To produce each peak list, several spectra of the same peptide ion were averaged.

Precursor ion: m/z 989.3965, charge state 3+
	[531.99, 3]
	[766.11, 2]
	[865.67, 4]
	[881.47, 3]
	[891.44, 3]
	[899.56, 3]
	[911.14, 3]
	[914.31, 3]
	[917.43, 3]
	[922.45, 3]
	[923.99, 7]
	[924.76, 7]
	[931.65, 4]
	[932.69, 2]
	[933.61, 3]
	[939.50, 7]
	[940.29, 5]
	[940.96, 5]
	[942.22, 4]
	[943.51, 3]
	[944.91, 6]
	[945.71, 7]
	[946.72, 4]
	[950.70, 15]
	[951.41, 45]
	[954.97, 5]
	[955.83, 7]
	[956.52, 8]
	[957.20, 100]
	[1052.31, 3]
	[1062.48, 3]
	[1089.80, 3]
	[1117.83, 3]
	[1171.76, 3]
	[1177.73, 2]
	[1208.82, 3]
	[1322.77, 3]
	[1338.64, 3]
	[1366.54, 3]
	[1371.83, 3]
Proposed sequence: HSNNS(ph)LMDSGDDYLC(cam)DMNNLSNNKK
Confidence: 45%
Also possible: HSNNSLMDS(ph)GDDYLC(cam)DMNNLSNNKK, 25%; HS(ph)NNSLMDSGDDYLC(cam)DMNNLSNNKK, 15%
Peak identities under the best match:
b8-H3PO4	881.47
y15^2	922.45
y8	931.65
y8 iso1	932.69
y16^2	951.41
p-H3PO4^3	957.20
y9	1062.48
y10	1177.73
y23-H3PO4^2	1322.77
y23^2	1371.83

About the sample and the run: The sample material stems from Plasmodium falciparum. Fragmentation type: CID. Fragment masses are of low resolution, good to about 0.5 m/z.